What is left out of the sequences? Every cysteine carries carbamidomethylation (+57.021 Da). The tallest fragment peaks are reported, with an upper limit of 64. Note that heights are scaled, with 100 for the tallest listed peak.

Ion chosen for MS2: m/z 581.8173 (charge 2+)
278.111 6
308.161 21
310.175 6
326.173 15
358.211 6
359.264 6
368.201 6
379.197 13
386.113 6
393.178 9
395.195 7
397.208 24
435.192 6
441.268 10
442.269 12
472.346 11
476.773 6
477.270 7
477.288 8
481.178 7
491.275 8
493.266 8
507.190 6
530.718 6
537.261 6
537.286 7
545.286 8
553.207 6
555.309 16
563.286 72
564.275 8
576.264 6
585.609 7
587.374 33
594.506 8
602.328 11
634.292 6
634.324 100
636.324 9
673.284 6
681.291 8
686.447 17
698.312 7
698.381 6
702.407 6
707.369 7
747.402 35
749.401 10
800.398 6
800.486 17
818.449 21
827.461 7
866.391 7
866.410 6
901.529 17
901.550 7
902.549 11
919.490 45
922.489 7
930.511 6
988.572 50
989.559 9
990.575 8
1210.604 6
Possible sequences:
  SSSTNVDLLVK - very high, 99%
Mods: none
Molecular formula: C49H87N13O19
Calculated mass: 1161.6241 Da
Precursor error: -3.5 ppm
Matched intensity: 22%
Bond coverage: 7 of 10
Taxon: Homo sapiens
Neutral mass: 1161.620 Da
Matched peaks: {"y3": 359.264, "VDLL internal": 441.268, "y8-18^2": 442.269, "y4": 472.346, "b6": 576.264, "y5": 587.374, "b7-18": 673.284, "y6": 686.447, "y7": 800.486, "y8": 901.529, "y9": 988.572}
Likely co-fragmented peptide: EITALAPSTMK, 2+, precursor 581.31. Ions: y5 563.286, y6 634.324, y7 747.402, y9 919.490

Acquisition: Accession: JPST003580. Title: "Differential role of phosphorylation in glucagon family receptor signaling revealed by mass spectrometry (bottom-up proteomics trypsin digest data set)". Taxonomy: Homo sapiens. Experimental condition: strain: FreeStyle 293-F; material: cells; treatment: vehicle (DMSO); time: 10 min. Digestion of the proteins employed trypsin.